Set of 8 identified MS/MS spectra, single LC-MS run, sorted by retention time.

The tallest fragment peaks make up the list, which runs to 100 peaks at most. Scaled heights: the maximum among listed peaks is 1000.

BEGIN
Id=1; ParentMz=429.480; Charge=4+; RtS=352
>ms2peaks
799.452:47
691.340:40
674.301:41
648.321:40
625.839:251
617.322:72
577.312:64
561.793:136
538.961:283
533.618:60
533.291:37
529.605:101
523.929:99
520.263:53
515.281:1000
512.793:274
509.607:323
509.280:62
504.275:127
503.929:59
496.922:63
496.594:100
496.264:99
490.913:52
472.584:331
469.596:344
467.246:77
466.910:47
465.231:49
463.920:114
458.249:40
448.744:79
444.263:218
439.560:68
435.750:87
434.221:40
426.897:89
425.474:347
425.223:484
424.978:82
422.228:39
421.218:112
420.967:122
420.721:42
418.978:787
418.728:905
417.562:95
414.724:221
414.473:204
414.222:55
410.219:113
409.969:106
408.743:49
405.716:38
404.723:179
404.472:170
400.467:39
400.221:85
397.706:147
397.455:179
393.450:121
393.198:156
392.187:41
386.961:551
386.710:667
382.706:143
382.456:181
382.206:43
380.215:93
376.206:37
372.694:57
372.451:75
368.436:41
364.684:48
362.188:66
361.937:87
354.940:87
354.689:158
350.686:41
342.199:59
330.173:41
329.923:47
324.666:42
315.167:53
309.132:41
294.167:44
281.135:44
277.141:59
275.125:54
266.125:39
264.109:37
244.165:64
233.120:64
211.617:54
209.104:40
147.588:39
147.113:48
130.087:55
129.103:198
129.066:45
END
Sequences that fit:
1. (+43.01)-GAHRPEHASGRRNVK 99%
Modified residues: carbamylation on the N-terminus
Elemental formula: C69H115N31O21
Protein match: Zinc transporter ZIP6 (SLC39A6, Q13433)
Protein positions: 165-179
Organism: Homo sapiens
Observed mass: 1713.891 Da
Order not shown by the fragments: S9-V14
Peak annotations: 129.10 -> y1-H2O | 130.09 -> y1-NH3 | 147.11 -> y1 | 233.12 -> b4++ | 281.14 -> a3 | 309.13 -> b3 | 342.20 -> y9+++ | 404.47 -> y14++++ | 404.72 -> y14++++ 13C | 408.74 -> y7++ | 417.56 -> y11+++ | 424.98 -> p-H2O++++ | 425.22 -> p-NH3++++ | 425.47 -> p-NH3++++ 13C | 435.75 -> y8-NH3++ | 444.26 -> y8++ | 465.23 -> b4 | 469.60 -> y12+++ | 504.28 -> y9-NH3++ | 512.79 -> y9++ | 515.28 -> y13+++ | 520.26 -> internal HRPE | 538.96 -> y14+++ | 577.31 -> y10++ | 617.32 -> y11-NH3++ | 625.84 -> y11++ | 674.30 -> b6-NH3 | 799.45 -> y7-NH3

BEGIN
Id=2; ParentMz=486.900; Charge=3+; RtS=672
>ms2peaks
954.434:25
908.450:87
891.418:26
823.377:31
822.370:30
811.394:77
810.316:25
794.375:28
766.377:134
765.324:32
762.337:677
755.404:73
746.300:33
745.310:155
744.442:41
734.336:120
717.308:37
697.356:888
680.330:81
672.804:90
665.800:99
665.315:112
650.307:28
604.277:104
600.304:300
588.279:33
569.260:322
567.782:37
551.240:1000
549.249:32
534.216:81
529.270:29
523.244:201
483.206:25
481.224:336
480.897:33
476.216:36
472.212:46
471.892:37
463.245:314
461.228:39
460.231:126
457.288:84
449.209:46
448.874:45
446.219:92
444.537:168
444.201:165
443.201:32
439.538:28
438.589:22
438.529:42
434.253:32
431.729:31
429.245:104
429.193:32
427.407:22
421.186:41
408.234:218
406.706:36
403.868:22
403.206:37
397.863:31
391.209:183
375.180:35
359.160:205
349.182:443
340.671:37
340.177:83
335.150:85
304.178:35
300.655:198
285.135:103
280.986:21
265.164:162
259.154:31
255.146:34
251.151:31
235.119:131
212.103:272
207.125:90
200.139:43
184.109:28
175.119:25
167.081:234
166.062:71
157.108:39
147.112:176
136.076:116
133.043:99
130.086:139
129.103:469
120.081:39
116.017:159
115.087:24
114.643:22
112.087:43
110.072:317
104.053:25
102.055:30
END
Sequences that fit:
1. RFSC(+57.02)PNPHC(+57.02)RK 99%
Modified residues: carbamidomethylation on C4 and carbamidomethylation on C9
Elemental formula: C60H95N23O16S2
Protein match: E3 ubiquitin-protein ligase RNF216 (RNF216, Q9NWF9)
Protein positions: 620-630
Organism: Homo sapiens
Observed mass: 1457.678 Da
Order not shown by the fragments: R1-F2, C9-R10
Peak annotations: 110.07 -> imm. H | 112.09 -> imm. R-NH3 | 120.08 -> imm. F | 129.10 -> y1-H2O | 130.09 -> y1-NH3 | 133.04 -> imm. C(cam) | 147.11 -> y1 | 184.11 -> internal PN-CO | 207.13 -> internal PH-CO | 212.10 -> internal PN | 235.12 -> internal PH | 300.66 -> y4++ | 304.18 -> b2 | 340.67 -> y5-NH3++ | 349.18 -> y5++ | 391.21 -> b3 | 446.22 -> y3-NH3 | 463.25 -> y3 | 480.90 -> p-H2O+++ | 481.22 -> p-NH3+++ | 523.24 -> a4 | 534.22 -> b4-NH3 | 551.24 -> b4 | 569.26 -> y9-H2O++ | 600.30 -> y4 | 680.33 -> y5-NH3 | 697.36 -> y5 | 734.34 -> a6 | 745.31 -> b6-NH3 | 762.34 -> b6 | 794.38 -> y6-NH3 | 811.39 -> y6 | 891.42 -> y7-NH3 | 908.45 -> y7

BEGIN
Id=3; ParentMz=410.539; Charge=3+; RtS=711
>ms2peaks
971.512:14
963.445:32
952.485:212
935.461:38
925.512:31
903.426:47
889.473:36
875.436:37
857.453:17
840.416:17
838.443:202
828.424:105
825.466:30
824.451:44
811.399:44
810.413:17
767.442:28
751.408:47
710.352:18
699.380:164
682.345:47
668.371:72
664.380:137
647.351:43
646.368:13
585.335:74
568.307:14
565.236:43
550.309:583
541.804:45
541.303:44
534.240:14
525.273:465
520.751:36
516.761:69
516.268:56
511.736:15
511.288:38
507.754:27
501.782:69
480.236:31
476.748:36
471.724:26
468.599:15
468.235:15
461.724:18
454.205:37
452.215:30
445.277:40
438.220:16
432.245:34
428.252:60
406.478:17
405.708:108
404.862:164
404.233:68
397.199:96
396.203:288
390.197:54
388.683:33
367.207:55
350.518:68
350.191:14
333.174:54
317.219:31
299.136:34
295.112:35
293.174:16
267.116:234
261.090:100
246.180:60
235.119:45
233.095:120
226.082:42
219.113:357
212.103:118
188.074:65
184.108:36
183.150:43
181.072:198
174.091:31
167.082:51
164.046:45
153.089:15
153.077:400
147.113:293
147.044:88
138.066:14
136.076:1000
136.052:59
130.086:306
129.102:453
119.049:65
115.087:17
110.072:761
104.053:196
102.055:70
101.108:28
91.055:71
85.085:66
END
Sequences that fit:
1. (+43.01)-HPNSSPRTYK 99%
Modified residues: carbamylation on the N-terminus
Elemental formula: C52H80N18O17
Protein match: AT-rich interactive domain-containing protein 4A (ARID4A, P29374)
Protein positions: 1160-1169
Organism: Homo sapiens
Observed mass: 1228.595 Da
Order not shown by the fragments: P6-Y9
Peak annotations: 101.11 -> imm. K | 110.07 -> imm. H | 129.10 -> y1-H2O | 130.09 -> y1-NH3 | 136.08 -> imm. Y | 147.11 -> y1 | 153.08 -> a1 | 181.07 -> b1 | 184.11 -> internal PN-CO | 188.07 -> b3-NH3++ | 212.10 -> internal PN | 299.14 -> internal PNS | 350.52 -> y9+++ | 367.21 -> y6-H2O++ | 404.86 -> p-NH3+++ | 468.24 -> y8-NH3++ | 476.75 -> y8++ | 516.27 -> y9-H2O++ | 516.76 -> y9-NH3++ | 525.27 -> y9++ | 646.37 -> y5-H2O | 647.35 -> y5-NH3 | 664.38 -> y5 | 751.41 -> y6 | 838.44 -> y7 | 935.46 -> y8-NH3 | 952.49 -> y8

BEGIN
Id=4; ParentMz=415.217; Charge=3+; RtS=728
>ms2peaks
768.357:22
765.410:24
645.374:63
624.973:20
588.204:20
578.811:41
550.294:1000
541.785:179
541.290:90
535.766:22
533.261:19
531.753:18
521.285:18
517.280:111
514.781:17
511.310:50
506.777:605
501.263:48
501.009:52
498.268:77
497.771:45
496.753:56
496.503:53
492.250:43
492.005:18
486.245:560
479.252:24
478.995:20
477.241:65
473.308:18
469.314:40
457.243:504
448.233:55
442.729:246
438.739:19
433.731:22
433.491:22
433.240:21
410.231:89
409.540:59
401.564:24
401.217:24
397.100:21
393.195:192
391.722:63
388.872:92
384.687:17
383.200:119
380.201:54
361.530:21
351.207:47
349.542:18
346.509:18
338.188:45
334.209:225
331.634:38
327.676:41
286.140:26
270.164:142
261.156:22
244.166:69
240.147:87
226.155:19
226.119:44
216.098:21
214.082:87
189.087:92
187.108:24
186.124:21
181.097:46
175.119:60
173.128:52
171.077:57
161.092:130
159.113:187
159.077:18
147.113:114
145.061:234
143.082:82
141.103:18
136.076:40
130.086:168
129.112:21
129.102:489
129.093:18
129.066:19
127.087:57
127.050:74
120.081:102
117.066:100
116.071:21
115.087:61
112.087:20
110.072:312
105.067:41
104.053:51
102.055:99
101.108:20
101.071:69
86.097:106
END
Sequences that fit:
1. (+43.01)-TSVMDRHARK 99%
Modified residues: carbamylation on the N-terminus
Elemental formula: C49H86N20O16S
Protein match: REST corepressor 1 (RCOR1, Q9UKL0)
Protein positions: 243-252
Organism: Homo sapiens
Observed mass: 1242.629 Da
Order not shown by the fragments: H7-R9
Peak annotations: 101.11 -> imm. K | 104.05 -> imm. M | 110.07 -> imm. H | 112.09 -> imm. R-NH3 | 117.07 -> a1 | 129.10 -> y1-H2O | 130.09 -> y1-NH3 | 145.06 -> b1 | 147.11 -> y1 | 159.11 -> internal SV-CO | 187.11 -> internal SV | 214.08 -> b2-H2O | 334.21 -> y5++ | 338.19 -> y8+++ | 391.72 -> y6++ | 409.54 -> p-NH3+++ | 448.23 -> y7-H2O++ | 457.24 -> y7++ | 497.77 -> y8-H2O++ | 498.27 -> y8-NH3++ | 506.78 -> y8++ | 511.31 -> y4 | 541.29 -> y9-H2O++ | 541.79 -> y9-NH3++ | 550.29 -> y9++ | 765.41 -> y6-NH3

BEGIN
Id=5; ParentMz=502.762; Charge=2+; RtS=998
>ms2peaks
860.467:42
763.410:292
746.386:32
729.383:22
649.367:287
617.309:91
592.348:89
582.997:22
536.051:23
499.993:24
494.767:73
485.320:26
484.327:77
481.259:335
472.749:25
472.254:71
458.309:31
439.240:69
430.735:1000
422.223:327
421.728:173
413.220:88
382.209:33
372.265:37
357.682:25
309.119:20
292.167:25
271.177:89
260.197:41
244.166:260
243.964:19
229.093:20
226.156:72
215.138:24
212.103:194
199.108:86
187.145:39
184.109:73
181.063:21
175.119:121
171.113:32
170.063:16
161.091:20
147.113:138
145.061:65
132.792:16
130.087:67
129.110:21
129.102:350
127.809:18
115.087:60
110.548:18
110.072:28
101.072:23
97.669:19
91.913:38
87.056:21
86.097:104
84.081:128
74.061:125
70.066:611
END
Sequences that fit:
1. (+43.01)-TPNGGYKPK 99%
Modified residues: carbamylation on the N-terminus
Elemental formula: C44H69N13O14
Protein match: Zinc finger and BTB domain-containing protein 4 (ZBTB4, Q9P1Z0)
Protein positions: 400-408
Organism: Homo sapiens
Observed mass: 1003.509 Da
Order not shown by the fragments: G5-Y6
Peak annotations: 70.07 -> imm. P | 74.06 -> imm. T | 84.08 -> imm. K-NH3 | 87.06 -> imm. N | 129.10 -> y1-H2O | 130.09 -> y1-NH3 | 145.06 -> b1 | 147.11 -> y1 | 184.11 -> internal PN-CO | 212.10 -> internal PN | 226.16 -> y2-H2O | 229.09 -> internal NGG | 244.17 -> y2 | 292.17 -> internal YK | 372.27 -> y3 | 382.21 -> y7++ | 422.22 -> y8-NH3++ | 430.74 -> y8++ | 592.35 -> y5 | 617.31 -> internal PNGGYK | 649.37 -> y6 | 746.39 -> y7-NH3 | 763.41 -> y7 | 860.47 -> y8

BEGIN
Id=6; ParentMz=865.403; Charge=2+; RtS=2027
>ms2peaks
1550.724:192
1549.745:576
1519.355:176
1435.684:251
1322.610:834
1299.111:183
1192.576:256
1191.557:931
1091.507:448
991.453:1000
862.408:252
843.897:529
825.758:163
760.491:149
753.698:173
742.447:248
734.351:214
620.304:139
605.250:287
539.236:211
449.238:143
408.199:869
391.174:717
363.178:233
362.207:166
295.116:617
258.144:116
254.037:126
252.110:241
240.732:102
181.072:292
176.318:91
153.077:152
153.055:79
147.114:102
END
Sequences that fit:
1. (+43.01)-HNLMTVEQNNGSSQK 99%
Modified residues: carbamylation on the N-terminus
Elemental formula: C68H112N24O27S
Protein match: Serine/threonine-protein kinase PRP4 homolog (PRP4K, Q13523)
Protein positions: 611-625
Organism: Homo sapiens
Observed mass: 1728.791 Da
Order not shown by the fragments: T5-V6, N10-G11, S13-Q14
Peak annotations: 147.11 -> y1 | 153.08 -> a1 | 181.07 -> b1 | 258.14 -> y2-NH3 | 295.12 -> b2 | 362.21 -> y3 | 391.17 -> b3-NH3 | 408.20 -> b3 | 449.24 -> y4 | 539.24 -> b4 | 620.30 -> y6 | 734.35 -> y7 | 862.41 -> y8 | 991.45 -> y9 | 1191.56 -> y11 | 1322.61 -> y12 | 1435.68 -> y13 | 1549.75 -> y14

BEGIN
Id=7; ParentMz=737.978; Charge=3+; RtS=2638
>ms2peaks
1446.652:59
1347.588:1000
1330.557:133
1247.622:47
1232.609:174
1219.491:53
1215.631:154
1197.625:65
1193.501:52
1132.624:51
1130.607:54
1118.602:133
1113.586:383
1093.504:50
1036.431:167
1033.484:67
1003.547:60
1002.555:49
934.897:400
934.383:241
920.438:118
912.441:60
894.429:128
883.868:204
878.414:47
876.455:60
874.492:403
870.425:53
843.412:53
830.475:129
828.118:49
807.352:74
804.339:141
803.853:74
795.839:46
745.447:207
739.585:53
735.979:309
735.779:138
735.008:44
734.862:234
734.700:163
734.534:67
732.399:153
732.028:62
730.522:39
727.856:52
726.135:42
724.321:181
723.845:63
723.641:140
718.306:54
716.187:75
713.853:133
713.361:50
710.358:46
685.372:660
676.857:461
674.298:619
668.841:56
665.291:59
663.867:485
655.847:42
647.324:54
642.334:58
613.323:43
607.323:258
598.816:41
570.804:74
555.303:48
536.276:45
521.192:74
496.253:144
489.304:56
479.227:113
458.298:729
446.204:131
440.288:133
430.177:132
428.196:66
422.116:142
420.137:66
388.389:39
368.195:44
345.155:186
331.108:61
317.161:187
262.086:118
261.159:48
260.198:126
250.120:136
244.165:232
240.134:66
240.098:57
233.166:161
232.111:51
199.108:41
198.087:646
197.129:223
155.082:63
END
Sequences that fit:
1. (+43.01)-PGFTC(+57.02)C(+57.02)VPGC(+57.02)YNNSHRDK 99%
Modified residues: carbamylation on the N-terminus, carbamidomethylation on C5, carbamidomethylation on C6 and carbamidomethylation on C10
Elemental formula: C90H134N30O30S3
Protein match: THAP domain-containing protein 11 (THAP11, Q96EK4)
Protein positions: 2-19
Organism: Homo sapiens
Observed mass: 2210.912 Da
Order not shown by the fragments: P8-G9, H15-K18
Peak annotations: 198.09 -> b2 | 317.16 -> a3 | 345.16 -> b3 | 420.14 -> internal C(+57.02)C(+57.02)V | 422.12 -> internal TC(+57.02)C(+57.02) | 428.20 -> b4-H2O | 446.20 -> b4 | 555.30 -> y4 | 642.33 -> y5 | 665.29 -> y11-H2O++ | 674.30 -> y11++ | 723.85 -> y12++ | 803.85 -> y13++ | 870.43 -> y7 | 883.87 -> y14++ | 934.38 -> y15++ | 1033.48 -> y8 | 1036.43 -> y17++ | 1193.50 -> y9 | 1330.56 -> y11-NH3 | 1347.59 -> y11 | 1446.65 -> y12

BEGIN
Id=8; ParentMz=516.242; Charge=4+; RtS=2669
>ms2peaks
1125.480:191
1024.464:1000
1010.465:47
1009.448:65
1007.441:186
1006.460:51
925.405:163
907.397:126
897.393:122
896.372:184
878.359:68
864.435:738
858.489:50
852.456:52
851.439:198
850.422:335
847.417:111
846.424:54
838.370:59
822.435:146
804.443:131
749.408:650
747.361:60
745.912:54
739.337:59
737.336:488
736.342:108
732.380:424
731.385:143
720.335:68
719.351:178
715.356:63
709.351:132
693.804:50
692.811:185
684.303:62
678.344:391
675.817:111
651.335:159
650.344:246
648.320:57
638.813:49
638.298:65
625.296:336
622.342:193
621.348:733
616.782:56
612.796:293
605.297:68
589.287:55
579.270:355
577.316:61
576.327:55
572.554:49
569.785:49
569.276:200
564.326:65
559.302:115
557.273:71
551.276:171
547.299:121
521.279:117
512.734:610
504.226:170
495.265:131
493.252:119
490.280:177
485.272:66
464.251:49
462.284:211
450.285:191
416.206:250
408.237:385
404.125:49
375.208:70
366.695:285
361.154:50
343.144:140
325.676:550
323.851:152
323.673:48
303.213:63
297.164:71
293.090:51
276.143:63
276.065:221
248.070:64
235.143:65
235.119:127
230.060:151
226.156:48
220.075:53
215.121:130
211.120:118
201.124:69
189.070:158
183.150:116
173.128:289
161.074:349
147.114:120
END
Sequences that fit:
1. GMARYVC(+57.02)SIC(+57.02)DQGNFRK 99%
Modified residues: carbamidomethylation on C7 and carbamidomethylation on C10
Elemental formula: C85H136N28O26S3
Protein match: Zinc finger and BTB domain-containing protein 1 (ZBTB1, Q9Y2K1)
Protein positions: 630-646
Organism: Homo sapiens
Observed mass: 2060.939 Da
Order not shown by the fragments: G1-M2, A3-R4
Peak annotations: 147.11 -> y1 | 161.07 -> a2 | 173.13 -> internal SI-CO | 189.07 -> b2 | 201.12 -> internal SI | 220.08 -> internal C(+57.02)S-CO | 230.06 -> internal C(+57.02)S-H2O | 248.07 -> internal C(+57.02)S | 276.07 -> internal C(+57.02)D | 303.21 -> y2 | 343.14 -> internal C(+57.02)SI-H2O | 361.15 -> internal C(+57.02)SI | 366.70 -> y6-NH3++ | 375.21 -> y6++ | 404.13 -> internal C(+57.02)DQ | 416.21 -> b4 | 450.29 -> y3 | 490.28 -> internal ARYV | 504.23 -> y8-NH3++ | 512.73 -> y8++ | 547.30 -> y4-NH3 | 551.28 -> a5 | 564.33 -> y4 | 569.28 -> y9++ | 579.27 -> b5 | 612.80 -> y10++ | 621.35 -> y5 | 625.30 -> y15+++ | 650.34 -> a6 | 678.34 -> b6 | 684.30 -> y11-NH3++ | 692.81 -> y11++ | 732.38 -> y6-NH3 | 749.41 -> y6 | 838.37 -> b7 | 846.42 -> y7-H2O | 847.42 -> y7-NH3 | 864.44 -> y7 | 907.40 -> b8-H2O | 925.41 -> b8 | 1006.46 -> y8-H2O | 1007.44 -> y8-NH3 | 1024.46 -> y8

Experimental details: This sample is of Homo sapiens origin. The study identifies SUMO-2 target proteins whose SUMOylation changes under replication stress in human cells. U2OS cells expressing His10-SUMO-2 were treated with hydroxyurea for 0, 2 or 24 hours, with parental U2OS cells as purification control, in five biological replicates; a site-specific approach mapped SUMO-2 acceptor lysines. Sample conditions: strain: U2OS; treatment: untreated; time: 0 h; extract: His10-SUMO-2 conjugate purification (denaturing). Enzymatic digestion was performed using trypsin. The data were collected using HCD fragmentation.